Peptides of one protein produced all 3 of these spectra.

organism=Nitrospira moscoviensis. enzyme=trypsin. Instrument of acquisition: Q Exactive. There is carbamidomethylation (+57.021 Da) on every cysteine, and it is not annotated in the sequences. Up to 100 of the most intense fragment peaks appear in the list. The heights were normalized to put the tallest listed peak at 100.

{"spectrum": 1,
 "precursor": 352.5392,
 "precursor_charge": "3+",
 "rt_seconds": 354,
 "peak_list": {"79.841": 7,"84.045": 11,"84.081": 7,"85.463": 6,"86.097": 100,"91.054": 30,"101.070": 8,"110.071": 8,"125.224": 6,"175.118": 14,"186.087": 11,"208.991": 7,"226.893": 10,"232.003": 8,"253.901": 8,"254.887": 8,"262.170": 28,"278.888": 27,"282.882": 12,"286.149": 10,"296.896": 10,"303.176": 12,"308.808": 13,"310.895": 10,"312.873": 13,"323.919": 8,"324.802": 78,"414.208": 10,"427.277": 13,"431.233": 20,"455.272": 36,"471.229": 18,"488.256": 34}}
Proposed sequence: IRGQLGQQR
Est. probability: 99%
Interpreted peaks: 175.118 = y1, 303.176 = y2, 431.233 = y3, 488.256 = y4, 455.272 = b4, 286.149 = y2-17, 414.208 = y3-17, 471.229 = y4-17, 427.277 = a4, 186.087 = int(GQ), 84.045 = immonium Q-17, 86.097 = immonium L/I, 101.070 = immonium Q

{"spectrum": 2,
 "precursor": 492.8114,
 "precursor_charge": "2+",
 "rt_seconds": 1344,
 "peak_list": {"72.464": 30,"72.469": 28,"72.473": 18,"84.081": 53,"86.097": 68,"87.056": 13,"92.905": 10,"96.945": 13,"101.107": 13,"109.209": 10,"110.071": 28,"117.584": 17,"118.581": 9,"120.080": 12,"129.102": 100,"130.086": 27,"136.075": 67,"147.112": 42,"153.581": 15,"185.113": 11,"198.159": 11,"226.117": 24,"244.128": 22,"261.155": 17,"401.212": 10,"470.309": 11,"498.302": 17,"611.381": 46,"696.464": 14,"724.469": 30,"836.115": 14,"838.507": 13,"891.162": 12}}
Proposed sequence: IREVLLNK
Est. probability: 99%
Interpreted peaks: 147.112 = y1, 261.155 = y2, 498.302 = b4, 611.381 = b5, 724.469 = b6, 838.507 = b7, 129.102 = y1-18, 130.086 = y1-17, 244.128 = y2-17, 470.309 = a4, 84.081 = immonium K-17, 86.097 = immonium L/I, 87.056 = immonium N, 101.107 = immonium K

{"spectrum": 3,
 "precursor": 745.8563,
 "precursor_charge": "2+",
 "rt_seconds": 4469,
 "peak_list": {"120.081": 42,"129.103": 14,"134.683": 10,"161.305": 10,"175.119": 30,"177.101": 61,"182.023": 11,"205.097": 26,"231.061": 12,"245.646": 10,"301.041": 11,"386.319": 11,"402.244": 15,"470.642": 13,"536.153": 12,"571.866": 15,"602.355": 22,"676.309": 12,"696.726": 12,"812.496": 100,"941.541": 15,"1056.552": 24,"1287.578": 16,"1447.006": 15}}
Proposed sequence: GFDDDEPLSLNLR
Est. probability: 99%
Interpreted peaks: 175.119 = y1, 402.244 = y3, 602.355 = y5, 812.496 = y7, 941.541 = y8, 1056.552 = y9, 205.097 = b2, 177.101 = a2, 231.061 = int(DD), 120.081 = immonium F

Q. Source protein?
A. Outer membrane protein assembly factor BamA (NITMOv2_3540, A0A0K2GH52).

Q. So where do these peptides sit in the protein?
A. IREVLLNK (255-262), IRGQLGQQR (485-493), GFDDDEPLSLNLR (725-737).

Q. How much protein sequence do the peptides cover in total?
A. Sequence coverage: 30/780 residues, 4%.